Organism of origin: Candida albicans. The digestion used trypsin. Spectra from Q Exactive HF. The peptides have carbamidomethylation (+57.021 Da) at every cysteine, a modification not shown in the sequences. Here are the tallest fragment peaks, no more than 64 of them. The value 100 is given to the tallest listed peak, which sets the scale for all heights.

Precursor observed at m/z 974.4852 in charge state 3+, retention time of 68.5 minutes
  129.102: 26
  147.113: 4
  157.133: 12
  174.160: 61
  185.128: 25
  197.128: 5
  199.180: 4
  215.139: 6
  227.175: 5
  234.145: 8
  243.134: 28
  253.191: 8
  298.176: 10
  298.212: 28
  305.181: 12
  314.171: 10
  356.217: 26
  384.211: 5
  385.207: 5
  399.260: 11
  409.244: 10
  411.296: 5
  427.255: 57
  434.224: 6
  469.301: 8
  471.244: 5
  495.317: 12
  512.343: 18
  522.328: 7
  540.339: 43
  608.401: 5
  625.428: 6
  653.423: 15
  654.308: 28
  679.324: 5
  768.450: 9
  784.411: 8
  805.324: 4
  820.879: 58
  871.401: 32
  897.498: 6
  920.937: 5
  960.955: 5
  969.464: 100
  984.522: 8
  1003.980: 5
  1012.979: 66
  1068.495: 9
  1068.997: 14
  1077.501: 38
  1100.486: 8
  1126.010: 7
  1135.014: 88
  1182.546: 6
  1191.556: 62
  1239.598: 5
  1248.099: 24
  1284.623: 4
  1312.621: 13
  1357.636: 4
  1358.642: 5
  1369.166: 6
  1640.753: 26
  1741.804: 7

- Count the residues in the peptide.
  27 residues.

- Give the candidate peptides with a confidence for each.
  1. ALLELLDESPVTPGETRPAYDGYEASK - 0.99

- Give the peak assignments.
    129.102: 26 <y1-H2O+>
  147.113: 4 <y1+>
  157.133: 12 <a2+>
  174.160: 61 <unknown>
  185.128: 25 <b2+>
  197.128: 5 <internal PV>
  199.180: 4 <internal LL-CO>
  215.139: 6 <internal LE-CO>
  227.175: 5 <internal LL>
  234.145: 8 <y2+>
  243.134: 28 <internal LE>
  253.191: 8 <unknown>
  298.176: 10 <internal PVT>
  298.212: 28 <b3+>
  305.181: 12 <y3+>
  314.171: 10 <unknown>
  356.217: 26 <internal LLE>
  384.211: 5 <unknown>
  385.207: 5 <internal SPVT>
  399.260: 11 <a4+>
  409.244: 10 <b4-H2O+>
  411.296: 5 <unknown>
  427.255: 57 <b4+>
  434.224: 6 <y4+>
  469.301: 8 <internal LLEL>
  471.244: 5 <internal ELLD>
  495.317: 12 <unknown>
  512.343: 18 <a5+>
  522.328: 7 <b5-H2O+>
  540.339: 43 <b5+>
  608.401: 5 <unknown>
  625.428: 6 <a6+>
  653.423: 15 <b6+>
  654.308: 28 <y6+>
  679.324: 5 <y12++>
  768.450: 9 <b7+>
  784.411: 8 <unknown>
  805.324: 4 <unknown>
  820.879: 58 <y15++>
  871.401: 32 <y16++>
  897.498: 6 <b8+>
  920.937: 5 <y17++>
  960.955: 5 <y18-NH3++>
  969.464: 100 <y18++>
  984.522: 8 <b9+>
  1003.980: 5 <y19-H2O++>
  1012.979: 66 <y19++>
  1068.495: 9 <y20-H2O++>
  1068.997: 14 <y20-NH3++>
  1077.501: 38 <y20++>
  1100.486: 8 <y10+>
  1126.010: 7 <y21-H2O++>
  1135.014: 88 <y21++>
  1182.546: 6 <y22-H2O++>
  1191.556: 62 <y22++>
  1239.598: 5 <unknown>
  1248.099: 24 <y23++>
  1284.623: 4 <unknown>
  1312.621: 13 <y24++>
  1357.636: 4 <y12+>
  1358.642: 5 <y12+ iso1>
  1369.166: 6 <y25++>
  1640.753: 26 <y15+>
  1741.804: 7 <y16+>

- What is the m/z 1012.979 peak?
  m/z 1012.979 = y19++; the last 19 residues (SPVTPGETRPAYDGYEASK), charge 2+.

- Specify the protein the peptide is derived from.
  Lipid-binding protein (LSP1, Q59KV8), residues 222 to 248.

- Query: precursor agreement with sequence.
  Theory gives m/z 974.4853; the error is then -0.1 ppm.

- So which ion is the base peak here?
  That peak, m/z 969.464, is y18++: the last 18 residues (PVTPGETRPAYDGYEASK), charge 2+.